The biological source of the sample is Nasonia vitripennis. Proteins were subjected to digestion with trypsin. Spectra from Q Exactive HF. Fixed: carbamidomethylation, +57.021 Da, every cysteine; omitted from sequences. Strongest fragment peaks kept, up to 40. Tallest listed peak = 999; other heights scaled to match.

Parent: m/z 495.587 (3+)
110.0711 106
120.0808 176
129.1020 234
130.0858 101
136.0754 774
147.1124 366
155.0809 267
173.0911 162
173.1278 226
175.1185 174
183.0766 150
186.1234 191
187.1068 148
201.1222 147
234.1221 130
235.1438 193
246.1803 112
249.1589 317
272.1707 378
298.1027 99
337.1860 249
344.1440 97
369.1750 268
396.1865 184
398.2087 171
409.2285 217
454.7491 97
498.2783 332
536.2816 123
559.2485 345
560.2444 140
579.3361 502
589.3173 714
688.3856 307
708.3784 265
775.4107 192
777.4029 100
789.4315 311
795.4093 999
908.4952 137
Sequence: QADVYISEGLHPR
Chance of being right: 99%
Mods: none | Monoisotopic mass: 1483.7419 Da | Bond coverage: 8 of 12 | Protein: T-complex protein 1 subunit zeta (100116924, A0A7M7G7V0) | Residues: 105-117 | Species: Nasonia vitripennis | Measured neutral mass: 1483.739 Da
Peak labels:
175.12 y1
272.17 y2
409.23 y3
579.34 y5
708.38 y6
795.41 y7
398.21 y7^2
908.50 y8
454.75 y8^2
536.28 y9^2
777.40 y7-18
183.08 b2-17
298.10 b3-17
396.19 b4-18
559.25 b5-18
173.13 internal-IS-28
201.12 internal-IS
110.07 imm H
136.08 imm Y